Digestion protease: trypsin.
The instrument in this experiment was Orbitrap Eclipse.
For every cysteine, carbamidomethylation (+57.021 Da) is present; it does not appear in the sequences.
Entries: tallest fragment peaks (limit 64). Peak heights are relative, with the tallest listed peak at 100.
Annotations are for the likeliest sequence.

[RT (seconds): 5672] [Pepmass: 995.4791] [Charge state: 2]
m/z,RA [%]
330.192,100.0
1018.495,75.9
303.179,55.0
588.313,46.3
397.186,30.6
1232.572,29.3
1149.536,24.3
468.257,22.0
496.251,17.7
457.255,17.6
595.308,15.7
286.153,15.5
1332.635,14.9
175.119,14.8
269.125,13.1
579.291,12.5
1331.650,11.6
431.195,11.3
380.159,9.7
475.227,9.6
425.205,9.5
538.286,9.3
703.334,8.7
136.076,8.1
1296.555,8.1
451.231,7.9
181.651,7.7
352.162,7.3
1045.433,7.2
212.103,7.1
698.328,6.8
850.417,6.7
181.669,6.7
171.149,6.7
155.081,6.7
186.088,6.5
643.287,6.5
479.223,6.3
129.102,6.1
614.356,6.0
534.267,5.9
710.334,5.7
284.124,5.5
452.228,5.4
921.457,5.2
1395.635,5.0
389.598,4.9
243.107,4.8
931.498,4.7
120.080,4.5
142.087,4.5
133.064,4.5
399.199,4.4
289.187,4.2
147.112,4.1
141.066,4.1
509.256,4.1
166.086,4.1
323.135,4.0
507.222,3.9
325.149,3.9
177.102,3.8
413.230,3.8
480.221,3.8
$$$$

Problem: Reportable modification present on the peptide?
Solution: The answer is yes: oxidation on M9.

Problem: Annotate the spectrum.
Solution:
* 175.119 = y1 +R
* 303.179 = y3 +AG
* 475.227 = y5 +GD
* 588.313 = y6 +I
* 703.334 = y7 +D
* 850.417 = y8 +F
* 921.457 = y9 +A
* 1018.495 = y10 +P
* 1149.536 = y11 +M
* 1296.555 = y12 +M[+15.9949]
* 1395.635 = y13 +V
* 698.328 = y13^2+
* 595.308 = b7
* 286.153 = y3-NH3
* 1232.572 = y12-CH4SO
* 1331.650 = y13-CH4SO
* 171.149 = a2
* 212.103 = PGG internal
* 243.107 = GGQ internal
* 269.125 = PGGG internal
* 397.186 = PGGGQ internal
* 431.195 = PAFD internal
* 496.251 = PGGGQV internal
* 120.080 = immonium F

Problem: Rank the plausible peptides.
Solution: VVPGGGQVM[+15.9949]MPAFDIGDAGR
Certainty: confident

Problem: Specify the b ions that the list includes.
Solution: b7.